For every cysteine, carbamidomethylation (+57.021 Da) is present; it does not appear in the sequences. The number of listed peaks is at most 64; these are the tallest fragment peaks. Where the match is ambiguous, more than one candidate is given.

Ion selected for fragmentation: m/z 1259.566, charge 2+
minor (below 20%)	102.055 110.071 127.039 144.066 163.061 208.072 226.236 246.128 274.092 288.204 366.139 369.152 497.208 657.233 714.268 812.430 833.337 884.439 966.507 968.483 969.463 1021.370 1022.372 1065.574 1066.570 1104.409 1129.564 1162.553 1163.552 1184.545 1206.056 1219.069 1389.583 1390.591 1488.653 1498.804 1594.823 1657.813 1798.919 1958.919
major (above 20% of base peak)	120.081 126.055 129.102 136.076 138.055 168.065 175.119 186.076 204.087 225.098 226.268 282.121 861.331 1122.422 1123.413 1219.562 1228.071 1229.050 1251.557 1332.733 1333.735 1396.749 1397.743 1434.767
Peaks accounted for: 1333.735 -> y12-CH4SO+ isotope, 1332.733 -> y12-CH4SO+, 225.098 -> b2+, 1397.743 -> y12+ isotope, 175.119 -> y1+, 1396.749 -> y12+, 120.081 -> F immonium, 136.076 -> Y immonium, 282.121 -> b3+, 861.331 -> b8+, 1122.422 -> b10+, 497.208 -> b5+, 1104.409 -> b10-H2O+, 1022.372 -> b9+ isotope, 1066.570 -> y9-CH4SO+ isotope, 1390.591 -> b13+ isotope, 966.507 -> y8-CH4SO+, 110.071 -> H immonium, 1021.370 -> b9+, 1389.583 -> b13+, 1065.574 -> y9-CH4SO+, 369.152 -> b4+, 1657.813 -> y14+, 1129.564 -> y9+, 812.430 -> y6+, 657.233 -> b6+, 288.204 -> y2+, 833.337 -> a8+, 1488.653 -> b14+, 714.268 -> b7+
Top hit: SHGSQCGFCTPGIVMSM(ox)YTLLR 75% / SHGSQCGFCTPGIVM(ox)SMYTLLR 25%
Source protein: Xanthine dehydrogenase/oxidase (XDH, P47989)
Location: 108-129

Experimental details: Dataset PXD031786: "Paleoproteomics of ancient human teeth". organism=Homo sapiens. Metaproteomes of ancient human teeth from historic sites were characterised by shotgun proteomics to identify human and microbial proteins and their origins. Several teeth were each analysed as multiple sub-samples, using an iterative database search strategy. The sample: material: ancient tooth. Peptides were produced with trypsin as the protease. MS/MS acquired on Orbitrap Exploris 480.